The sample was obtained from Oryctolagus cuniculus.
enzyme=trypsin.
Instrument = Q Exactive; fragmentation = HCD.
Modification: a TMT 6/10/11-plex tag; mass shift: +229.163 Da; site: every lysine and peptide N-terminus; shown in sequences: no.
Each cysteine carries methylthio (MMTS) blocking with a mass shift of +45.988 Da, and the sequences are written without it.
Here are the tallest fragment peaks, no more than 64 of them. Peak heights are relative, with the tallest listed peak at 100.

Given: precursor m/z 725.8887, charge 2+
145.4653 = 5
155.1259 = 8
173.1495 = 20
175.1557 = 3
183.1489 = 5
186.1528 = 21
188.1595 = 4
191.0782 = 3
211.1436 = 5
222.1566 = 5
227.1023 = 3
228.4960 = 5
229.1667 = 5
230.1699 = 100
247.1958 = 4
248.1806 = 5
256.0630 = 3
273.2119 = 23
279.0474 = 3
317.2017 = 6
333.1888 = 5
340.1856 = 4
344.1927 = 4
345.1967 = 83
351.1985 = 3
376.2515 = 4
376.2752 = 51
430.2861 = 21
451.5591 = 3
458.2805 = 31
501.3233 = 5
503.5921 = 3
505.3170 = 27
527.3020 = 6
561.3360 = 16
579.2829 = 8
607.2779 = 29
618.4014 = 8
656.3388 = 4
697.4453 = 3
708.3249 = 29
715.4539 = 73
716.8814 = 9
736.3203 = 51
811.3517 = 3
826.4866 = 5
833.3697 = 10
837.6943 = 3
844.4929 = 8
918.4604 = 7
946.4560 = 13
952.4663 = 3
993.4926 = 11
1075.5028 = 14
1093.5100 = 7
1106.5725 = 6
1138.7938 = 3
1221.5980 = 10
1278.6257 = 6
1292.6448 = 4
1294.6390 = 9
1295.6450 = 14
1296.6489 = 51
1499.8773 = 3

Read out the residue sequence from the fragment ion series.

Precursor record: m/z 725.8887 | charge 2+ | neutral mass 1449.763 Da.

We read the y series from the C-terminus, starting from water plus a proton (19.018):
y1 376.2752: +357.2574 = K(+229.16)
y2 505.3170: +129.0418 = E
y3 618.4014: +113.0844 = L/I
y4 715.4539: +97.0525 = P
y5 844.4929: +129.0390 = E
y6 993.4926: +148.9997 = C(+45.99)
y7 1106.5725: +113.0799 = L/I
Taking the last y ion from MH+ leaves 344.20 = D with the terminal +229.16

b series, read from the N-terminus, beginning at a proton (1.007):
b1 345.1967: +344.1894 = D with the terminal +229.16
b2 458.2805: +113.0838 = L/I
b3 607.2779: +148.9974 = C(+45.99)
b4 736.3203: +129.0424 = E
b5 833.3697: +97.0494 = P
b6 946.4560: +113.0863 = L/I
b7 1075.5028: +129.0468 = E
Between the last b ion and the whole peptide (MH+ - H2O): 357.26 = K(+229.16)

The spectrum matches DLCEPLEK, whose calculated mass is 1449.761 Da. These steps cannot tell L from I.

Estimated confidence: near certain
Peak labels: internal PL-CO at 183.1489, internal PL at 211.1436, internal EP at 227.1023, whole tag at 230.1699, internal CE at 279.0474, a(1)+ at 317.2017, internal EPL at 340.1856, b(1)+ at 345.1967, y(1)+ at 376.2752, a(2)+ at 430.2861, b(2)+ at 458.2805, y(2)+ at 505.3170, a(3)+ at 579.2829, b(3)+ at 607.2779, y(3)+ at 618.4014, y(4)-H2O+ at 697.4453, a(4)+ at 708.3249, y(4)+ at 715.4539, precursor-H2O++ at 716.8814, b(4)+ at 736.3203, y(5)-H2O+ at 826.4866, b(5)+ at 833.3697, y(5)+ at 844.4929, a(6)+ at 918.4604, b(6)+ at 946.4560, y(6)+ at 993.4926, b(7)+ at 1075.5028, y(7)+ at 1106.5725